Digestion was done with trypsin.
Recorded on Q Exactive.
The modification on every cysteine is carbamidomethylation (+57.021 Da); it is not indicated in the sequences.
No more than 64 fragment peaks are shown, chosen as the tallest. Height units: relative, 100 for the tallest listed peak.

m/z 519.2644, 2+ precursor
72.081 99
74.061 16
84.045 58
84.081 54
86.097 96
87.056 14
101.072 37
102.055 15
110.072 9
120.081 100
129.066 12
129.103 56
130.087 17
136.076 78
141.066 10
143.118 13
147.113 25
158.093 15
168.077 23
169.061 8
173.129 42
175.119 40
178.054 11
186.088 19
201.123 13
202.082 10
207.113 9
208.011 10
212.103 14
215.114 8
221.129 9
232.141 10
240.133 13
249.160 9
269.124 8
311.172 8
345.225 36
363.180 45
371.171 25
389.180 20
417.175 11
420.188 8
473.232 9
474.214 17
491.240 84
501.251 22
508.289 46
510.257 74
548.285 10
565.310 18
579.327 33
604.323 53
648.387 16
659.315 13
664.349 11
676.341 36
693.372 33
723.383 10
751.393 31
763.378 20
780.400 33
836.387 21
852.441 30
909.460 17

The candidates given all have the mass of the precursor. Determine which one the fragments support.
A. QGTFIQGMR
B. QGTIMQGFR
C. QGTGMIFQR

A

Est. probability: 99%
Fragment assignments: 175.119 = y1, 363.180 = y3, 491.240 = y4, 604.323 = y5, 751.393 = y6, 852.441 = y7, 909.460 = y8, 186.088 = b2, 473.232 = y4-18, 474.214 = y4-17, 168.077 = b2-18, 169.061 = b2-17, 269.124 = b3-18, 417.175 = b4-17, 101.072 = a1, 158.093 = a2, 510.257 = precursor-18(2+), 74.061 = immonium T, 84.045 = immonium Q-17, 86.097 = immonium L/I, 120.081 = immonium F